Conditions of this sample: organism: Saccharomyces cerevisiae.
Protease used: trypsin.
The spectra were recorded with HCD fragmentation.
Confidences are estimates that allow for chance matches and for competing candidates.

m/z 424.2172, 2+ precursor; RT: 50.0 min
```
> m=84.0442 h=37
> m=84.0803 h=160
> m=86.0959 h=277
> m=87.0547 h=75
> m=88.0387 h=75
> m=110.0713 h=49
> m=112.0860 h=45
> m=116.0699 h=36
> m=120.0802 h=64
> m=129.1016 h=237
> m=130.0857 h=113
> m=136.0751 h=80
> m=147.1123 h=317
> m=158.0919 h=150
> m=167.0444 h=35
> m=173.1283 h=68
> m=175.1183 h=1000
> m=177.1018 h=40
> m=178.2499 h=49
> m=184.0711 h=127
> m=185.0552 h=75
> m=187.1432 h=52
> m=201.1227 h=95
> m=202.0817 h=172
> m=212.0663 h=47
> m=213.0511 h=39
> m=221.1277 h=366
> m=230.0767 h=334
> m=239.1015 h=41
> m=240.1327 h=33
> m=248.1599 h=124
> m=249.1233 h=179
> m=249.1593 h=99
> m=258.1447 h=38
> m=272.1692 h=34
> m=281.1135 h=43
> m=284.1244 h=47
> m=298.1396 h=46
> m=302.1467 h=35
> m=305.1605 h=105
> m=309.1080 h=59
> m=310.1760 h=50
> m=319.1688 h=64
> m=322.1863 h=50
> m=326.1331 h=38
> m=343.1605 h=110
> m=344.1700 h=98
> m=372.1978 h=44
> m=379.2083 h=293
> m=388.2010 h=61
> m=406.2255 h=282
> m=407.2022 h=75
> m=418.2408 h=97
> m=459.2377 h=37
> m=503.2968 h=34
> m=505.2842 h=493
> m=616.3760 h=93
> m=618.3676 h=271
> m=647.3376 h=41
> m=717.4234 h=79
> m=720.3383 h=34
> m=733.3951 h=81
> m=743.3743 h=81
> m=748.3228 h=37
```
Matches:
* NDLSVSGR | almost certain
Modified residues: none
Formula: C33H58N12O14
Monoisotopic mass: 846.4195 Da
Matched intensity: 33%
Backbone bonds with an ion: 5 of 7
Termini: one end was not made by the enzyme
Order not shown by the fragments: N1-D2, S6-G7
Peak assignments:
ion	m/z
imm L/I	86.0959
a(1)	87.0547
imm D	88.0387
imm R-NH3	112.0860
y(1)-NH3	158.0919
y(1)	175.1183
a(2)	202.0817
b(2)-H2O	212.0663
b(2)-NH3	213.0511
b(2)	230.0767
y(3)-NH3	302.1467
y(3)	319.1688
b(3)-NH3	326.1331
b(3)	343.1605
y(4)	418.2408